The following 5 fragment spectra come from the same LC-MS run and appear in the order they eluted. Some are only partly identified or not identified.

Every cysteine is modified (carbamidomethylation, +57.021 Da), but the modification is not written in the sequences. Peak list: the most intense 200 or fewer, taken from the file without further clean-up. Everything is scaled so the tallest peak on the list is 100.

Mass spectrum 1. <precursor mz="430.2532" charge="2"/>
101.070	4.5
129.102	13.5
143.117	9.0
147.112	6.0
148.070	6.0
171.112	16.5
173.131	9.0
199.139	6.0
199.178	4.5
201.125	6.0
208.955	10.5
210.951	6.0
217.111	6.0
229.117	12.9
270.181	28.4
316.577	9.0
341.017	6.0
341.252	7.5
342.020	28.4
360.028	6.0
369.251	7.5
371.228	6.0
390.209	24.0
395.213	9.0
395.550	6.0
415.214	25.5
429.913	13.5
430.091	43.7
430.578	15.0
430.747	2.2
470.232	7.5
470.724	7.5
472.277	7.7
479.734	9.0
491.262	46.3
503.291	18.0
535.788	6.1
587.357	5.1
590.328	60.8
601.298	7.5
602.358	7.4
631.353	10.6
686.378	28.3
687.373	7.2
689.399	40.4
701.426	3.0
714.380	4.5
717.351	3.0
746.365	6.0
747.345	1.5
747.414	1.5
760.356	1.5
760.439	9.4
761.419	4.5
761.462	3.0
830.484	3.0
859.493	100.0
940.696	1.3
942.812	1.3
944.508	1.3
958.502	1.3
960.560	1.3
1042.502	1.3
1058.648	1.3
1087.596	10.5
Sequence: VAVVTGGTR, probability 99%
Explained intensity: 32%
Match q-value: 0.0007
Order not fixed by the main ion series: G6-R9
Fragment ions: y6 590.328; y5 491.262; y7 689.399; b3 270.181; y4 390.209; b2 171.112; y8 760.439; a2 143.117; b4 369.251; int(AVVT) 371.228

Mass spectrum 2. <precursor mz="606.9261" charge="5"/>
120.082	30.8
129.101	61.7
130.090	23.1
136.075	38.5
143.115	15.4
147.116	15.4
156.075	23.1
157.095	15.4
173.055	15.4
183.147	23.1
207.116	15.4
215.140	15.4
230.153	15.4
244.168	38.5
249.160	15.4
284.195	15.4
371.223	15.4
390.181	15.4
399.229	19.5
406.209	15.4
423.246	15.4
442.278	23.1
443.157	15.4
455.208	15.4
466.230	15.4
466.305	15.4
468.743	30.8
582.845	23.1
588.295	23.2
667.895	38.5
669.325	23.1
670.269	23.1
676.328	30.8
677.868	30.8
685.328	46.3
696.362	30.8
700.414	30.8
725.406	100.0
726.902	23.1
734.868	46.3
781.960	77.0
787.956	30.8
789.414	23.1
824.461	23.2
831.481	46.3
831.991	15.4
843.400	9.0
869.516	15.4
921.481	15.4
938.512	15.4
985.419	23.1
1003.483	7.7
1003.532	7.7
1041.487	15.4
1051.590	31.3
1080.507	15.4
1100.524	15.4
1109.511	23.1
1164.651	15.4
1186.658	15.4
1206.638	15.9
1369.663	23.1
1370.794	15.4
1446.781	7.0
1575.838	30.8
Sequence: IEKIPGGDVEDSEVLDGILLNKDVTHPK, probability 90%
Explained intensity: 47%
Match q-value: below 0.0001
Order not fixed by the main ion series: I1-K3, I4-E13, G17-I18, D23-H26, P27-K28
Fragment ions: y13 2+ 725.406; y14 2+ 781.960; y1-H2O 129.101; b14 2+ 734.868; b13 2+ 685.328; y15 2+ 831.481; y2 244.168; y12 2+ 667.895; y9 1051.590; b13-H2O 2+ 676.328; y6 696.362; y7 824.461; y10 2+ 582.845; b13 1369.663; int(GD) 173.055; a2 215.140; int(GIL) 284.195; b3 371.223; b4-H2O 466.305; y8-NH3 921.481; y8 938.512; y10 1164.651

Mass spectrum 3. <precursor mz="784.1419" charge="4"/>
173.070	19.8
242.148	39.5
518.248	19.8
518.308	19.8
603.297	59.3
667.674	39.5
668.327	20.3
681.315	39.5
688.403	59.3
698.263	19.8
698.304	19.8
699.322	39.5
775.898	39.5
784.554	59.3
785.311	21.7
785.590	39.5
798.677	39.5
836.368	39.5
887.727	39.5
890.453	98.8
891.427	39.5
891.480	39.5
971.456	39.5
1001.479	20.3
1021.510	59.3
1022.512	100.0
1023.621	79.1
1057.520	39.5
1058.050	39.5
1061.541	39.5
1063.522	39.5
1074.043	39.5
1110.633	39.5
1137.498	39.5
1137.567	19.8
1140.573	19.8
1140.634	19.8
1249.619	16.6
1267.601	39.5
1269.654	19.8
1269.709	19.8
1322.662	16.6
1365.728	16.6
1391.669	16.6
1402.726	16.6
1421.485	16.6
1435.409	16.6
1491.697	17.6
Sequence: HDDLFAHHYPKPLVDVDIMSDSNNLLK, probability 90%
Explained intensity: 22%
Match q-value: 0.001
Order not fixed by the main ion series: H1-A6, H8-K11, P12-V16, D17-I18, S20-D21, S22-K27
Fragment ions: y8 890.453; y6 688.403; y9 1021.510; b11 2+ 681.315; b6 699.322; b7 836.368; y20-H2O 2+ 1140.573; y11 1249.619

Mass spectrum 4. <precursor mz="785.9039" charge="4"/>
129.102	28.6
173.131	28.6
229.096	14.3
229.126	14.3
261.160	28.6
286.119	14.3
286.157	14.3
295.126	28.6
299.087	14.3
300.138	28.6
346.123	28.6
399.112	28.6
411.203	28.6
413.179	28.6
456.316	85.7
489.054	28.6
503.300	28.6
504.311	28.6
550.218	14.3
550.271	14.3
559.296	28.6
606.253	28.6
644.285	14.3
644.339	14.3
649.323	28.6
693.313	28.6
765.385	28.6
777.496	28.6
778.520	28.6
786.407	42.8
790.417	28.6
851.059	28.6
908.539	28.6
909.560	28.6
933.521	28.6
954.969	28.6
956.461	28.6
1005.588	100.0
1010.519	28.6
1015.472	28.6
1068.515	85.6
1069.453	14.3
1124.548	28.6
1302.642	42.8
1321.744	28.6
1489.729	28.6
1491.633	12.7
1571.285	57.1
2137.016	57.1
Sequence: SDAVDRIEESLSQFKDSVEPMAIHPIVK, probability 60%
Fragment ions: y9 1005.588; y4 456.316; b19 2+ 1068.515; b12 1302.642; y1-H2O 129.102; int(PMA) 300.138; int(EES) 346.123; y9 2+ 503.300; y7 777.496; y8 908.539; b9 1015.472

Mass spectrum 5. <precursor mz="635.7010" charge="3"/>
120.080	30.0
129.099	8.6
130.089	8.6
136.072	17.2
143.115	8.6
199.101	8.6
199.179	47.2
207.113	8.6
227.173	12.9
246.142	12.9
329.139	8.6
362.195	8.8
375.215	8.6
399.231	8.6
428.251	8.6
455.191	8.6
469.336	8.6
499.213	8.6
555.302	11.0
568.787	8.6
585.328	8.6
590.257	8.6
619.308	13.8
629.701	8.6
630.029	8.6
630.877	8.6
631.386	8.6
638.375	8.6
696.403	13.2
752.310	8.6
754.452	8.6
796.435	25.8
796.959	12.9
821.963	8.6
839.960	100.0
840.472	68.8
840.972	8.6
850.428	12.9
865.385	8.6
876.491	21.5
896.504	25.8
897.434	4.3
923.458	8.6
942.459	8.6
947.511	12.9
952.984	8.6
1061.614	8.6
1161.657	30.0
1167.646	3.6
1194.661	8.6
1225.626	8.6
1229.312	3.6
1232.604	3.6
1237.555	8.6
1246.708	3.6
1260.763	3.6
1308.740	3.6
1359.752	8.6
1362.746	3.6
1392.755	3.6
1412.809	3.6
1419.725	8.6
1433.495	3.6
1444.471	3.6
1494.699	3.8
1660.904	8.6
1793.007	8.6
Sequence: LLSSLMVTLASRFPEIK, probability 90%
Explained intensity: 41%
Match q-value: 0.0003
Order not fixed by the main ion series: S4-L5, T8-L9, S11-K17
Fragment ions: y15 2+ 839.960; a2 199.179; immonium F 120.080; y10 1161.657; y14 2+ 796.435; y16 2+ 896.504; y7 876.491; y12 2+ 696.403; b2 227.173; y8 947.511; precursor-H2O 3+ 629.701; y11 2+ 630.877; y15-H2O 1660.904

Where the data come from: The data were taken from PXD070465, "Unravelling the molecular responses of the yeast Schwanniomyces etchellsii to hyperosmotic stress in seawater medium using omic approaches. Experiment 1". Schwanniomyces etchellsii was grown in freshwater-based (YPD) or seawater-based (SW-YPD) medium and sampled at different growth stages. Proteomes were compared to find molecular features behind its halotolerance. The sample: organism: Schwanniomyces etchellsii; strain: CECT 11406; material: yeast cells. Proteins were proteolysed with trypsin. The instrument in this experiment was TripleTOF 6600+.